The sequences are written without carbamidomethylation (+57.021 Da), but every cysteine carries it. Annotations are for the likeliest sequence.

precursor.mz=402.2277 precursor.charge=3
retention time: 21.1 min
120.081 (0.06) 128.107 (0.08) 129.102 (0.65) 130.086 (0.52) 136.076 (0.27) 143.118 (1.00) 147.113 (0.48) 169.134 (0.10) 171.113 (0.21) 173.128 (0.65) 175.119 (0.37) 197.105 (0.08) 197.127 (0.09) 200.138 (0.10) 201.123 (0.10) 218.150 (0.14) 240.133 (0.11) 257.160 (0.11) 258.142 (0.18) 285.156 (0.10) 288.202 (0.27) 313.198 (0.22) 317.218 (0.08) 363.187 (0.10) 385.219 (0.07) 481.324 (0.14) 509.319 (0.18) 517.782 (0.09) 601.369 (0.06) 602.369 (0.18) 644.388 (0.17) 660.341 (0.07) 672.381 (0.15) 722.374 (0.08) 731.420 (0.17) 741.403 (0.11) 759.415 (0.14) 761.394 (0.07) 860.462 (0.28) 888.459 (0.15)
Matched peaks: 147.113 y1 | 363.187 y3 | 722.374 y6 | 517.782 y9^2 | 171.113 b2 | 129.102 y1-18 | 130.086 y1-17 | 258.142 y2-18 | 860.462 y7-18 | 143.118 a2 | 313.198 internal VGR | 136.076 imm Y
Proposed peptide: AVVGRPVYSEK (confidence 0.90)
Mods: none; Theoretical neutral mass: 1203.6612 Da; From protein: Nitrate/nitrite response regulator (narP, B4EY67); Protein's organism: Proteus mirabilis; Stretches of unproven order: A1-V2, V3-R5, P6-Y8, S9-E10

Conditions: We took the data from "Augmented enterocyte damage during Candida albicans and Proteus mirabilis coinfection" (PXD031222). Organisms in this study: Candida albicans and Proteus mirabilis HI4320. The sample: strain: HI4320; medium: KBM cell culture medium; treatment: none (unconditioned medium); time: 5 h. Proteins were digested with trypsin. Analysis was carried out on Q Exactive HF.